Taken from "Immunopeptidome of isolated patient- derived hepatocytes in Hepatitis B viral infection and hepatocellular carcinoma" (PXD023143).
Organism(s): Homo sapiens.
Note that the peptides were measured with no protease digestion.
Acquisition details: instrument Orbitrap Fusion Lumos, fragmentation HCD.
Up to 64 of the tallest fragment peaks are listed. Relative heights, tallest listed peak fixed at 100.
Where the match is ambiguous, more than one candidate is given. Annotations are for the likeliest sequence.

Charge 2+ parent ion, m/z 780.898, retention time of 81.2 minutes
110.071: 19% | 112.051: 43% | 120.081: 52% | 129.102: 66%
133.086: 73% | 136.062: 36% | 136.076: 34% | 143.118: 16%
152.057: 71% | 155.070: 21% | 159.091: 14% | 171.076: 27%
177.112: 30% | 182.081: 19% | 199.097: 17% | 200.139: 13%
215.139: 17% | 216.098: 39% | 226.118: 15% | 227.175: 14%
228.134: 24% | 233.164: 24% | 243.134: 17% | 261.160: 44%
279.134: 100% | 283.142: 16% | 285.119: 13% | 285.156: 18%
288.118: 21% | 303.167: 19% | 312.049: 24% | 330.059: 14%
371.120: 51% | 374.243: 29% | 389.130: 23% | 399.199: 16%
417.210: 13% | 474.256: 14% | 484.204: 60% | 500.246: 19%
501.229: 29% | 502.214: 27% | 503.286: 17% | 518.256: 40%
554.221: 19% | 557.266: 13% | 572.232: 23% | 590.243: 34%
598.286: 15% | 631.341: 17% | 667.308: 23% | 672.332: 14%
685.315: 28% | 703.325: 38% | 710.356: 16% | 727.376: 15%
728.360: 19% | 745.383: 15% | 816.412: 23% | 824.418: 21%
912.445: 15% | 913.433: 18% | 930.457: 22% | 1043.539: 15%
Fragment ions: 285.119 -> b3-H2O | 285.156 -> y3-H2O | 288.118 -> int(SEA) | 303.167 -> y3 | 399.199 -> y4-H2O | 417.210 -> y4 | 500.246 -> y5-H2O | 501.229 -> y5-NH3 | 518.256 -> y5 | 572.232 -> b6-H2O | 590.243 -> b6 | 631.341 -> y6 | 685.315 -> b7-H2O | 703.325 -> b7 | 727.376 -> y7-H2O | 728.360 -> y7-NH3 | 745.383 -> y7 | 816.412 -> b8 | 912.445 -> b9-H2O | 913.433 -> b9-NH3 | 930.457 -> b9 | 1043.539 -> b10
Candidate: SSQSEALLNITNNGI
Reliability: secure, 99%
Modified residues: none
Share of listed intensity explained: 27%
Protein match: Short/branched chain specific acyl-CoA dehydrogenase, mitochondrial (ACADSB, P45954)
Position in protein: 35-49
Neutral mass: 1559.781 Da